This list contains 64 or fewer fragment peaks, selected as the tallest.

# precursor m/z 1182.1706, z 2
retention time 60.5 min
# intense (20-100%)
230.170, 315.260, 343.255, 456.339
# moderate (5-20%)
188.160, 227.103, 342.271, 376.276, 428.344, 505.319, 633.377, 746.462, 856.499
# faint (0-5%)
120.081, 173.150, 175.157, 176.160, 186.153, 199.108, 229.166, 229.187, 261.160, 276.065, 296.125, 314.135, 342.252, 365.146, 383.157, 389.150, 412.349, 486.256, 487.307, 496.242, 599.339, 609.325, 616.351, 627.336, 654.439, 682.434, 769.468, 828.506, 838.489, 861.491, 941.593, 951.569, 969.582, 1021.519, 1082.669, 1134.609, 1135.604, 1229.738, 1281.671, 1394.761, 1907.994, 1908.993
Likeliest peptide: [+229.1629]-ILPESSILFLC[+57.0215]DLQEK[+229.1629]
Confidence: 0.99
Alternatives: none
PTMs: a TMT 6/10/11-plex tag on the N-terminus, carbamidomethylation on C11 and a TMT 6/10/11-plex tag on K16; Chemical formula: C102[13C]8H181N21[15N]2O31S; Calculated monoisotopic mass: 2362.3224 Da; Share of listed intensity explained: 88%; Protein match: Isochorismatase domain-containing protein 2A (Isoc2a, P85094); Residues: 11-26; Taxon: Mus musculus
Peak annotations:
- 376.28: y1
- 505.32: y2
- 633.38: y3
- 746.46: y4
- 861.49: y5
- 1021.52: y6
- 1134.61: y7
- 1281.67: y8
- 1394.76: y9
- 1907.99: y14
- 343.26: b1
- 456.34: b2
- 682.43: b4
- 769.47: b5
- 856.50: b6
- 969.58: b7
- 1082.67: b8
- 1229.74: b9
- 487.31: y2-H2O
- 616.35: y3-NH3
- 838.49: b6-H2O
- 951.57: b7-H2O
- 315.26: a1
- 428.34: a2
- 654.44: a4
- 828.51: a6
- 941.59: a7
- 199.11: int(PE-CO)
- 227.10: int(PE)
- 261.16: int(LF)
- 276.07: int(C[+57.0215]D)
- 296.13: int(PES-H2O)
- 314.14: int(PES)
- 389.15: int(LC[+57.0215]D)
- 627.34: int(PESSIL)
- 120.08: imm F
- 230.17: whole tag
- 1135.60: y7 13C
- 1908.99: y14 13C

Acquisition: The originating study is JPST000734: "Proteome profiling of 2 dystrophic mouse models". The sample comes from Mus musculus. Sample conditions: strain: C57BL/6 background; material: tibialis anterior muscle; health: mixed: healthy and Duchenne muscular dystrophy models; time: 16 weeks of age; multiplexed genotypes: wild type, mdx, mdx52 (3 mice each); fraction: IEF fraction 31. Proteolysis: trypsin. Instrument used: Q Exactive. Fragmentation used: HCD.